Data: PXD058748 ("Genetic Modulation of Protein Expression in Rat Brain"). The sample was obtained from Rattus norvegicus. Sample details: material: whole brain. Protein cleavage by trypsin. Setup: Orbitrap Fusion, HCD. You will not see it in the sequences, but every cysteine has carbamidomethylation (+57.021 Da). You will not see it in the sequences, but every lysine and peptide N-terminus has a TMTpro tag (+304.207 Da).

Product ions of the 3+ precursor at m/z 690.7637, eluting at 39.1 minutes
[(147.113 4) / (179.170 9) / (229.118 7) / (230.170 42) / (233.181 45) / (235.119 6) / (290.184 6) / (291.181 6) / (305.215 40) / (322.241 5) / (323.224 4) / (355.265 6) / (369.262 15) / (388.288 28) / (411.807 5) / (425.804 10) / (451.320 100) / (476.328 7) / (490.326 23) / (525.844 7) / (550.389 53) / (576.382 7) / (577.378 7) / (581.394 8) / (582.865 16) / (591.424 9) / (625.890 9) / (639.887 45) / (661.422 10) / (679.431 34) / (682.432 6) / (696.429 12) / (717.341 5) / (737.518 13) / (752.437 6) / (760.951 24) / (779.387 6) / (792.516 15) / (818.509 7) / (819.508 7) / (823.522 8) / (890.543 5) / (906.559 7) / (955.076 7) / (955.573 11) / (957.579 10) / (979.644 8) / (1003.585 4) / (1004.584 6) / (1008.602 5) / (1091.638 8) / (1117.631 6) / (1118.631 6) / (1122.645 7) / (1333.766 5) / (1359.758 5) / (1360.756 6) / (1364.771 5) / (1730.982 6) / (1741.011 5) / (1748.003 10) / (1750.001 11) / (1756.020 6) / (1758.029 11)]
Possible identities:
- KLEANNLEVK (almost certain, 99%)
Modifications: only the fixed ones
Molecular formula: C74[13C]21H163N17[15N]6O26
Monoisotopic mass: 2069.2666 Da
Mass error: +1.3 ppm
Matched intensity: 54%
Bonds covered: 9 of 9
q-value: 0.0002
Taxon: Rattus norvegicus
Residues the ladder does not order: none
Ions assigned:
- y1, 451.320
- y2, 550.389
- b6^2+, 639.887
- cleaved tag, 305.215
- y3, 679.431
- b8^2+, 760.951
- b3^2+, 490.326
- b5^2+, 582.865
- b1^2+, 369.262
- y4, 792.516
- b1, 737.518
- b7^2+, 696.429
- y3-18, 661.422
- b2^2+, 425.804
- y7, 1091.638
- b3, 979.644
- y5, 906.559
- b4^2+, 525.844
- internal EV, 229.118
- b8-17^2+, 752.437
- y9, 1333.766